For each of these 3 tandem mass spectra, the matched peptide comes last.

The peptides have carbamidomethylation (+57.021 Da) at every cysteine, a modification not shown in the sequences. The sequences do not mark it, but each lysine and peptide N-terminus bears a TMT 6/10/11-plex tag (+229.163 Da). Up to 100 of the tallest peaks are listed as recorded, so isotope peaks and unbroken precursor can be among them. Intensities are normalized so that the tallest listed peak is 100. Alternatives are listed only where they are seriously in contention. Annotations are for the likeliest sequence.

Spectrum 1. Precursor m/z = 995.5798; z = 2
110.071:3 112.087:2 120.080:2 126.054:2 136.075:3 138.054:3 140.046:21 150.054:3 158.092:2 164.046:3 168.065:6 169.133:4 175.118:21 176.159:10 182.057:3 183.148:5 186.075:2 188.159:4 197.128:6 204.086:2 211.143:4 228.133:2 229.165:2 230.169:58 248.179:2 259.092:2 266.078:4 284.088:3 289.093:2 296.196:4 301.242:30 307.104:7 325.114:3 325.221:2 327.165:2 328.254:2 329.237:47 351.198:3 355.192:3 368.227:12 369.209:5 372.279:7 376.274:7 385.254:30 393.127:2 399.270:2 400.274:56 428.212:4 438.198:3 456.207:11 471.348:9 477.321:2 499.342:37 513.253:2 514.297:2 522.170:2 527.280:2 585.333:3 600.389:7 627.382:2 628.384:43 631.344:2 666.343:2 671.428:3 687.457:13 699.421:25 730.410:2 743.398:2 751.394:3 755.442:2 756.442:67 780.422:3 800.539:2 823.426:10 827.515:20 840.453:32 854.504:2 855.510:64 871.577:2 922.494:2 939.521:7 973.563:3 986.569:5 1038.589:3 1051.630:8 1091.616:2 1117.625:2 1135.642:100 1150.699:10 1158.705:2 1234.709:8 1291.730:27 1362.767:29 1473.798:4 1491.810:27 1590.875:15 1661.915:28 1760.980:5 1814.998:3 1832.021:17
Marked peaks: 175.118 y1 | 385.254 y3 | 514.297 y4 | 585.333 y5 | 743.398 y7 | 840.453 y8 | 939.521 y9 | 1038.589 y10 | 1135.642 y11 | 1234.709 y12 | 1291.730 y13 | 1362.767 y14 | 1491.810 y15 | 1590.875 y16 | 1661.915 y17 | 329.237 b1 | 400.274 b2 | 499.342 b3 | 628.384 b4 | 699.421 b5 | 756.442 b6 | 855.510 b7 | 1051.630 b9 | 1150.699 b10 | 158.092 y1-NH3 | 368.227 y3-NH3 | 823.426 y8-NH3 | 922.494 y9-NH3 | 1117.625 y11-H2O | 1473.798 y15-H2O | 301.242 a1 | 372.279 a2 | 471.348 a3 | 600.389 a4 | 671.428 a5 | 827.515 a7 | 986.569 precursor-H2O 2+ | 169.133 internal VP-CO | 183.148 internal PI-CO | 197.128 internal VP | 211.143 internal PI | 228.133 internal AGV | 296.196 internal VPV | 327.165 internal PGTA | 456.207 internal PGTAE | 112.087 imm. R-NH3 | 230.169 cleaved tag
First choice: VAVEAGVPVVPGTAEPIR (confident)
Elemental formula: C87[13C]4H153N22[15N]O26; Precursor mass error: -0.6 ppm; Species: Nematostella vectensis; Measured neutral mass: 1989.145 Da

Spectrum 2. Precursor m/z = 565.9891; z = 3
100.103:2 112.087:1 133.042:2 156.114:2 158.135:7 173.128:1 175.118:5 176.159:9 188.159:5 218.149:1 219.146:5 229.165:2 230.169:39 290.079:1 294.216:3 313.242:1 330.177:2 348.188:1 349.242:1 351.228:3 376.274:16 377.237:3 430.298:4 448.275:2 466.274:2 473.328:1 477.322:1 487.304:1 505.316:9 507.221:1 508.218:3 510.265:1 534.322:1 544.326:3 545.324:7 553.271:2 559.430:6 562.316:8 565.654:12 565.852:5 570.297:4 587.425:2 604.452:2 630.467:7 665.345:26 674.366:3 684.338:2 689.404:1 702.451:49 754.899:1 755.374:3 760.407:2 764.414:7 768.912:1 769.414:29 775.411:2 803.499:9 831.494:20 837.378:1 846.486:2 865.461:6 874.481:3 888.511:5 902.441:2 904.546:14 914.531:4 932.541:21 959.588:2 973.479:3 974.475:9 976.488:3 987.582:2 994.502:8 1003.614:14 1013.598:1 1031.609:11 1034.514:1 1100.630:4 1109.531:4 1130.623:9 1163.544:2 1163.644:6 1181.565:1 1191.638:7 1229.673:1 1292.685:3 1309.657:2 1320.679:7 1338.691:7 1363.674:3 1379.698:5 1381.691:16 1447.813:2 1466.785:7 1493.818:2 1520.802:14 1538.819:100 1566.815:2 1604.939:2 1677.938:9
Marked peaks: 376.274 y1 | 505.316 y2 | 665.345 y3 | 764.414 y4 | 865.461 y5 | 994.502 y6 | 1109.531 y7 | 587.425 b1 | 294.216 b1 2+ | 702.451 b2 | 831.494 b3 | 932.541 b4 | 1031.609 b5 | 1191.638 b6 | 1320.679 b7 | 487.304 y2-H2O | 976.488 y6-H2O | 914.531 b4-H2O | 1013.598 b5-H2O | 559.430 a1 | 803.499 a3 | 904.546 a4 | 1003.614 a5 | 1163.644 a6 | 1292.685 a7 | 133.042 imm. C(cam) | 230.169 cleaved tag
First choice: KDETVCEK (confident)
Elemental formula: C64[13C]12H129N14[15N]3O23S; Precursor mass error: -1.6 ppm; Species: Nematostella vectensis; Measured neutral mass: 1694.945 Da

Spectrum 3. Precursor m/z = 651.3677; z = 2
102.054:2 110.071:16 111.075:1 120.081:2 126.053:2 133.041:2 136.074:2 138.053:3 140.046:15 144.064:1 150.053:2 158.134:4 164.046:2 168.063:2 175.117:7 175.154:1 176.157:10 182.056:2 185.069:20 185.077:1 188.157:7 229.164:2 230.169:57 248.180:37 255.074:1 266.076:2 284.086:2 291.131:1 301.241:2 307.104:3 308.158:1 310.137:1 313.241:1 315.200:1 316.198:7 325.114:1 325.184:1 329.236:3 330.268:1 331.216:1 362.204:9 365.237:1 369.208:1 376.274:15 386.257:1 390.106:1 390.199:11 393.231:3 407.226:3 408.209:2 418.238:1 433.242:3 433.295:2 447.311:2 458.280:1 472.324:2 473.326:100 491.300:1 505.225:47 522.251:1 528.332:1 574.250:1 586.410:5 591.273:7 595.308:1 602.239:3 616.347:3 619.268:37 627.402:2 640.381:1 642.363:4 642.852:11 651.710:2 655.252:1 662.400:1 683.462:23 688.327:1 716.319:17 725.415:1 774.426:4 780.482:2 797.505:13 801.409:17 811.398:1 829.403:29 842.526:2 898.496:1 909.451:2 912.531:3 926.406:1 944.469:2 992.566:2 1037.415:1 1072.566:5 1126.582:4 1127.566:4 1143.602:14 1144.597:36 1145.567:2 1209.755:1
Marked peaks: 376.274 y1 | 473.326 y2 | 586.410 y3 | 683.462 y4 | 797.505 y5 | 912.531 y6 | 390.199 b1 | 505.225 b2 | 619.268 b3 | 716.319 b4 | 829.403 b5 | 780.482 y5-NH3 | 602.239 b3-NH3 | 811.398 b5-H2O | 362.204 a1 | 591.273 a3 | 688.327 a4 | 801.409 a5 | 642.363 precursor-H2O 2+ | 642.852 precursor-NH3 2+ | 325.184 internal NPL | 133.041 imm. C(cam) | 230.169 cleaved tag
First choice: CDNPLPK (confident)
Elemental formula: C51[13C]8H98N12[15N]2O16S; Precursor mass error: -0.5 ppm; Species: Nematostella vectensis; Measured neutral mass: 1300.721 Da

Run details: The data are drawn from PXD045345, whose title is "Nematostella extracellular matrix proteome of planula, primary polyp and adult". Source species: Nematostella vectensis. Sample details: material: decellularized mesoglea (extracellular matrix). The protein sample was treated with trypsin for digestion. The peptides were measured on Q Exactive.